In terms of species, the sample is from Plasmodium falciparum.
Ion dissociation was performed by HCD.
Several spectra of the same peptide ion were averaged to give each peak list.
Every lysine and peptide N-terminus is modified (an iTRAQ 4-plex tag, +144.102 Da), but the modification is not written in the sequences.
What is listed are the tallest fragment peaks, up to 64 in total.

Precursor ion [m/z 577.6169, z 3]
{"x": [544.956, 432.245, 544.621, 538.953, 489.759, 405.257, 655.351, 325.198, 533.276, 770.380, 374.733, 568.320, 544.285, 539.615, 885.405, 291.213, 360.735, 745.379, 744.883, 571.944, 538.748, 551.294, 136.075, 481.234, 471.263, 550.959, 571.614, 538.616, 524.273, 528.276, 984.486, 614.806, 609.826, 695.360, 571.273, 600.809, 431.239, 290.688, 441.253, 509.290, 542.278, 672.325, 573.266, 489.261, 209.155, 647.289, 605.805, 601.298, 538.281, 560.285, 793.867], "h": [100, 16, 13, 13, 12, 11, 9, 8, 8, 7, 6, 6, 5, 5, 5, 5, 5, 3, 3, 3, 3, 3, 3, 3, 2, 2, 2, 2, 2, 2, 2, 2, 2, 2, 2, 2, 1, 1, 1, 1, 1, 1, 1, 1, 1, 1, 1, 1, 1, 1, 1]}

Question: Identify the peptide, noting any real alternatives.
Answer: KYS[Phospho]VDDSYNK
Confidence in the match: 99%

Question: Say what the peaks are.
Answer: 136.075 Y immonium; 209.155 b1^2+; 290.688 b2^2+; 291.213 y1; 325.198 b3-98^2+; 374.733 b4-98^2+; 405.257 y2; 432.245 b5-98^2+; 481.234 b5^2+; 489.759 b6-98^2+; 533.276 b7-98^2+; 538.748 b6^2+; 544.956 prec-98^3+; 551.294 y3-17; 568.320 y3; 571.614 prec-18^3+; 571.944 prec-17^3+; 614.806 b8-98^2+; 655.351 y4; 770.380 y5; 885.405 y6

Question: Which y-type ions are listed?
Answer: y1, y2, y3, y4, y5 and y6.